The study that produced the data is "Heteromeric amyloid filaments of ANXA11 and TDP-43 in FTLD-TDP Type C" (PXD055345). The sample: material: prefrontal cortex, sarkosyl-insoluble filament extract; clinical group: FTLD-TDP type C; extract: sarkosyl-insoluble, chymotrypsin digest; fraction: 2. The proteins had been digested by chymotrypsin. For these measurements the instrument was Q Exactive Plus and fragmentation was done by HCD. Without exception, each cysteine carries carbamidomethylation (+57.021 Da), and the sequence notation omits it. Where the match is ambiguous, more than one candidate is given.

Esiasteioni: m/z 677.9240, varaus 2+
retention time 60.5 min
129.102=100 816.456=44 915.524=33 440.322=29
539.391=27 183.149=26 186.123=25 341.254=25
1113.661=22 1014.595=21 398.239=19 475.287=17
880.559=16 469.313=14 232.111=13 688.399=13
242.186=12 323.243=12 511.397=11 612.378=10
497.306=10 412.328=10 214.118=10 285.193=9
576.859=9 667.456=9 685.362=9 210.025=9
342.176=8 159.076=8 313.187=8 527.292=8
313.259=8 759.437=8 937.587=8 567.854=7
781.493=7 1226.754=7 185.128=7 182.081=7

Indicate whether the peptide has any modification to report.
Negative.

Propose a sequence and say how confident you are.
1. KLVVVGAGGVGKSAL (very high)

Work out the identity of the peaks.
816.456 is y10; 915.524 is y11; 440.322 is b4; 539.391 is b5; 186.123 is int. GK; 341.254 is b3; 1113.661 is y13; 1014.595 is y12; 475.287 is y5; 880.559 is b10; 688.399 is y8; 242.186 is b2; 323.243 is b3-H2O; 511.397 is a5; 612.378 is b14 2+; 412.328 is a4; 214.118 is int. GGV; 285.193 is int. VGK; 576.859 is b13 2+; 667.456 is b7; 159.076 is int. SA; 313.259 is a3; 759.437 is y9; 937.587 is b11; 567.854 is b13-H2O 2+; 781.493 is b9; 1226.754 is y14; 185.128 is y2-H2O

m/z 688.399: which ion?
What appears at m/z 688.399 is y8, namely the last 8 residues (GGVGKSAL), charge 1+.